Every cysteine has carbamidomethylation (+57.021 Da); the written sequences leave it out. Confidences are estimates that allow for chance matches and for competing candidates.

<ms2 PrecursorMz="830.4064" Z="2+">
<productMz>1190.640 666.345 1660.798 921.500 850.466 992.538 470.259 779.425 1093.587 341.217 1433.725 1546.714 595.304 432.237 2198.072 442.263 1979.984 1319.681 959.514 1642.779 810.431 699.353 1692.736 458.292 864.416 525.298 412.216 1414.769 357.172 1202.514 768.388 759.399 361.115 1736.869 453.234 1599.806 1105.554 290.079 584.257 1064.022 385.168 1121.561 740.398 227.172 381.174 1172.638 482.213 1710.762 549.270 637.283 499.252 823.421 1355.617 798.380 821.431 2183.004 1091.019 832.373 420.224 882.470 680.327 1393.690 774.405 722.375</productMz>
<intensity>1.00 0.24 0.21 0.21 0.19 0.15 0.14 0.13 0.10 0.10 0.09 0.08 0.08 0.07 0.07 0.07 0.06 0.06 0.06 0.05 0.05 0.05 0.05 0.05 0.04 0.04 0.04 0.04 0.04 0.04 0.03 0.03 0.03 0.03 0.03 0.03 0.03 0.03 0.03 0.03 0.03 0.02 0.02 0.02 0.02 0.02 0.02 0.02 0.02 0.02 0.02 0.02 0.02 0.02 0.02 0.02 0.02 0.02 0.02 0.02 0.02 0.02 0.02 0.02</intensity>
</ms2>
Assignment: LPNWDCSTLDPTIK
Assignment confidence: uncertain, 60%
Measured neutral mass: 1658.798 Da
Peak assignments: y13 1546.714, y4 458.292, b10 1202.514

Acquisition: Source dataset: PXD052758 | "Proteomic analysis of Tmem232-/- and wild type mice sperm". Species sampled: Mus musculus. Recorded for this sample: material: sperm from caudal epididymis; time: 8 weeks old; multiplexed genotypes: Tmem232 knockout and wild type. Protease for the digest: trypsin. Recorded on timsTOF Pro. The peak lists were processed by MaxQuant, which moves fragments of known charge to their 1+ m/z.